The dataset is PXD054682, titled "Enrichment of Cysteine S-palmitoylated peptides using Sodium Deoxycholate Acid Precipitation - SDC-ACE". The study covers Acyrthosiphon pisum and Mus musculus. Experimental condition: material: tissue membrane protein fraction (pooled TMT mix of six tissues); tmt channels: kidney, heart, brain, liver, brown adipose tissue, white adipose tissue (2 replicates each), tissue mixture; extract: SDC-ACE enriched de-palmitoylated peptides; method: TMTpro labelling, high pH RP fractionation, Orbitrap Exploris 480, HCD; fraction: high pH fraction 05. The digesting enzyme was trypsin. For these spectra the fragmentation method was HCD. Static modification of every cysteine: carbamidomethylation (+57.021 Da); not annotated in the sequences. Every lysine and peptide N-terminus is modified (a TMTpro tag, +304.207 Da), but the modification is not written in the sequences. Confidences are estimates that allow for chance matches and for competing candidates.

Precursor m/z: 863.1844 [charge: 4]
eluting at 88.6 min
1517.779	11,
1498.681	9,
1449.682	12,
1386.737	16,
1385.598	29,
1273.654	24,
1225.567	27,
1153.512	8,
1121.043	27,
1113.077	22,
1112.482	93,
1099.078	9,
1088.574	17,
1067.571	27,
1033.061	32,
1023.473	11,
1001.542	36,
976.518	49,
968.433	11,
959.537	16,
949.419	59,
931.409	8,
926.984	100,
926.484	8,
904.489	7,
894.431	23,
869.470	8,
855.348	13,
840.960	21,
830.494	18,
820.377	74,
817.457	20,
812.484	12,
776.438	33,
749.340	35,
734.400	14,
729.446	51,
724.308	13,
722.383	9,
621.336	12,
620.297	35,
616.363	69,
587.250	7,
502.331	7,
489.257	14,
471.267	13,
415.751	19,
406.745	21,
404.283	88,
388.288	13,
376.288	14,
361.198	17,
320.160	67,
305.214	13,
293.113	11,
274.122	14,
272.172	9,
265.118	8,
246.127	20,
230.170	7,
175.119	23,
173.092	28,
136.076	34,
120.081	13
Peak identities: y1 +R = 175.119, y2 +W = 361.198, y3 +Q = 489.257, y4 +M = 620.297, y5 +E = 749.340, y6 +A = 820.377, y7 +E = 949.419, y8 +Y = 1112.482, y9 +I = 1225.567, y10 +C = 1385.598, y11 +L = 1498.681, b1 +V = 404.283, b3 +PD = 616.363, b4 +I = 729.446, b5 +T = 830.494, b6 +E = 959.537, b8^2 +CK = 776.438, b9^2 +E = 840.960, b10^2 +G = 869.470, b11^2 +D = 926.984, b12^2 +V = 976.518, b13^2 +L = 1033.061, b14^2 +C = 1113.077, y7-18 = 931.409, b5-18 = 812.484, a1 = 376.288, LC-28 internal = 246.127, YE-28 internal = 265.118, LC internal = 274.122, YE internal = 293.113, ECK internal = 722.383, KEGD internal = 734.400, immonium Y = 136.076, cleaved tag = 305.214
Leading candidate: VPDITECKEGDVLCIYEAEMQWR
Estimated confidence: 99%
Mods: only the fixed ones | Chemical formula: C138[13C]14H239N33[15N]4O47S3 | Theoretical neutral mass: 3448.6962 Da | Error: +3.6 ppm | Share of listed intensity explained: 68% | Bond coverage: 20 of 22 | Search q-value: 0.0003 | Taxon: Mus musculus | Observed mass: 3448.708 Da | Order not shown by the fragments: P2-D3, C7-K8